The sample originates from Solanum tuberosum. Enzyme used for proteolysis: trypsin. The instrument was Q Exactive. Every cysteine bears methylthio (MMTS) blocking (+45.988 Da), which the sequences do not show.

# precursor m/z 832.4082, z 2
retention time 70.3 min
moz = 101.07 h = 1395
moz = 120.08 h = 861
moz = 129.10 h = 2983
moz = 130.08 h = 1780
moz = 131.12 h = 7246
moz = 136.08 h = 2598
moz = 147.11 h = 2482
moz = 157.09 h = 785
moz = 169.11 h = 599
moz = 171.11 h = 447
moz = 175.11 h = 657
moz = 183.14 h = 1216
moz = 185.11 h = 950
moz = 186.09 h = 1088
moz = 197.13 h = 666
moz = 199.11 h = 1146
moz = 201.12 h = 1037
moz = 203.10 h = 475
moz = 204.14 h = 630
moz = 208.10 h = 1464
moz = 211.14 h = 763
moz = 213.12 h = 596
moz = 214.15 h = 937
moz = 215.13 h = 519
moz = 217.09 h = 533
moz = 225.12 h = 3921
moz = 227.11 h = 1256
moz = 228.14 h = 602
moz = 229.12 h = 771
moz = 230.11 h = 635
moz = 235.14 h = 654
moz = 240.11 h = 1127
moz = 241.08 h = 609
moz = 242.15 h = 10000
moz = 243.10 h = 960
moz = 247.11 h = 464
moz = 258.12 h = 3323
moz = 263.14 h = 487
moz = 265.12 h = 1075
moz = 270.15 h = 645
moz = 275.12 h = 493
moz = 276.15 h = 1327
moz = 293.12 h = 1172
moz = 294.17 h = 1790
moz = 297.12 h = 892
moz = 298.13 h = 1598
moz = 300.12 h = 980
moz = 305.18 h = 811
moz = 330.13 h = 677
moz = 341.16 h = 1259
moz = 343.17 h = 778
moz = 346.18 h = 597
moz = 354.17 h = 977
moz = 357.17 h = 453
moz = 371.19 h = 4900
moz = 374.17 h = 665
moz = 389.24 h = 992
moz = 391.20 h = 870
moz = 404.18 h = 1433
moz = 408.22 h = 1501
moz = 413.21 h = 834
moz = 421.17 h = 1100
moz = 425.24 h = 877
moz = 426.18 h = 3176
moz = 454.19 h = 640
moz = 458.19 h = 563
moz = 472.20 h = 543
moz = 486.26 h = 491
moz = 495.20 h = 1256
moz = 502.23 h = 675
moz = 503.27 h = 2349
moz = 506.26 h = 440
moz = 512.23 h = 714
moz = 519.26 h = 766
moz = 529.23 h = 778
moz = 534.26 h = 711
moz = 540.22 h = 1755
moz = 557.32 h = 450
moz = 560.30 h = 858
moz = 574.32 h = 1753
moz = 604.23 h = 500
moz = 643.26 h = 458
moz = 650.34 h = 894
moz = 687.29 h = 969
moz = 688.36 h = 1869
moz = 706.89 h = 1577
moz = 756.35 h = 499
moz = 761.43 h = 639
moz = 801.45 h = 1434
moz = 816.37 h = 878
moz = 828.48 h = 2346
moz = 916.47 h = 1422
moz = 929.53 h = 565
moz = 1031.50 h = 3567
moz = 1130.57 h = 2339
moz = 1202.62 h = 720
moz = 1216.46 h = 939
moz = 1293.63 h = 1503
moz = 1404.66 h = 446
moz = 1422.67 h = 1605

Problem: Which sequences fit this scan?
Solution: LQEYVDDLNANIEK (prob. 99%)

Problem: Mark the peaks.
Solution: 136.08 immonium Y; 225.12 b2-NH3; 242.15 b2; 276.15 y2; 330.13 int. VDD; 354.17 b3-NH3; 371.19 b3; 389.24 y3; 413.21 int. LNAN; 421.17 int. QEY; 486.26 y4-NH3; 534.26 b4; 574.32 y5; 688.36 y6; 801.45 y7; 916.47 y8; 1031.50 y9; 1130.57 y10; 1293.63 y11; 1404.66 y12-H2O; 1422.67 y12

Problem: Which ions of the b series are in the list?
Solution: b2, b3 and b4.

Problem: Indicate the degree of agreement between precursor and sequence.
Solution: Calculated m/z: 832.4123; error: -4.9 ppm.